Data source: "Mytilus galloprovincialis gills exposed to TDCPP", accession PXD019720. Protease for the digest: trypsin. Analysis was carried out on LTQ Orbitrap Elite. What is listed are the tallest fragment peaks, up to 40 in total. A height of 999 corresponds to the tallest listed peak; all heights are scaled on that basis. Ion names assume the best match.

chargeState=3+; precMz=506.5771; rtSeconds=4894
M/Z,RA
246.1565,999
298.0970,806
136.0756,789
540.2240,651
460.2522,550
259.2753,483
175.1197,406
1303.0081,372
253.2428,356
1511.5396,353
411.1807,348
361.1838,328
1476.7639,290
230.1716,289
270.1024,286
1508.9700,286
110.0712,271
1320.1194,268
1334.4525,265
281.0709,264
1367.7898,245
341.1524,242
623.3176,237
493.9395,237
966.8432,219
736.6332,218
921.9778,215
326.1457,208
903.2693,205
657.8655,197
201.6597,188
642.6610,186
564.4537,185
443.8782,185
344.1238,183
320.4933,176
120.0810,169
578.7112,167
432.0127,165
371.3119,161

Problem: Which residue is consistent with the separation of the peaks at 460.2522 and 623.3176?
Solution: Spacing 163.0654 -> tyrosine (Y), residue mass 163.0633.

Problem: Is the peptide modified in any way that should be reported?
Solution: Yes, the peptide has carbamidomethylation on C1.

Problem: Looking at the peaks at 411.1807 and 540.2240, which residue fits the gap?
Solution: The step is 129.0433; glutamate (E) has residue mass 129.0426 and matches it.

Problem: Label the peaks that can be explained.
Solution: 175.12 (y1 +R), 246.16 (y2 +A), 361.18 (y3 +D), 460.25 (y4 +V), 623.32 (y5 +Y), 298.10 (b2 +C(cam)H), 411.18 (b3 +L), 540.22 (b4 +E), 270.10 (a2), 110.07 (Imm-H), 136.08 (Imm-Y)

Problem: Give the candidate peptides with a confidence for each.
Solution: C(cam)HLELNQYVDAR, probability 99%